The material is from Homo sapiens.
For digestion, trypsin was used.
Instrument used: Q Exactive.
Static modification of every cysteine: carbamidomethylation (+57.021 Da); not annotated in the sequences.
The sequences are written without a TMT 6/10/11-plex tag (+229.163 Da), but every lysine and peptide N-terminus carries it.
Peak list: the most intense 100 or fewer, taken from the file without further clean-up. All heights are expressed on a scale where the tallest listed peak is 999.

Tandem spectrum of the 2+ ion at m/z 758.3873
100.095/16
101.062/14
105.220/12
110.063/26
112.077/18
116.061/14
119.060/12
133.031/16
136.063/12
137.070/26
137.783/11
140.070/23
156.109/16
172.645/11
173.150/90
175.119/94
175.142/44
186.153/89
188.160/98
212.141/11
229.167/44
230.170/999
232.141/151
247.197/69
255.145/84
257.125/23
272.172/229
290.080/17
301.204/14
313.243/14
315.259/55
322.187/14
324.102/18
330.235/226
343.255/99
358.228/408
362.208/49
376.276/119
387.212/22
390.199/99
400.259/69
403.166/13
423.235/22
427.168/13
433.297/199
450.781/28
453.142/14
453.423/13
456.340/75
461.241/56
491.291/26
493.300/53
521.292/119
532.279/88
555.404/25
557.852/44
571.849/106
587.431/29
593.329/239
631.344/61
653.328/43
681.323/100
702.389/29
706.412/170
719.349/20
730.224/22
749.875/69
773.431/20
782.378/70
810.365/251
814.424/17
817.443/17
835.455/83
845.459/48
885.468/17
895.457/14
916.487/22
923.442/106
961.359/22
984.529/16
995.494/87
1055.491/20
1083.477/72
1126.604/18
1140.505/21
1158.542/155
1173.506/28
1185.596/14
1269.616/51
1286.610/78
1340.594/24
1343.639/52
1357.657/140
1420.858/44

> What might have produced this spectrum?
QYCELCGK (confident)

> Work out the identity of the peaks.
230.17 (cleaved tag) | 330.24 (a1) | 358.23 (b1) | 376.28 (y1) | 403.17 (int. CEL) | 433.30 (y2) | 453.14 (int. YCE) | 493.30 (a2) | 521.29 (b2) | 593.33 (y3) | 653.33 (a3) | 681.32 (b3) | 706.41 (y4) | 749.88 (parent-NH3^2+) | 810.37 (b4) | 817.44 (y5-H2O) | 835.46 (y5) | 895.46 (a5) | 923.44 (b5) | 995.49 (y6) | 1055.49 (a6) | 1083.48 (b6) | 1140.51 (b7) | 1158.54 (y7)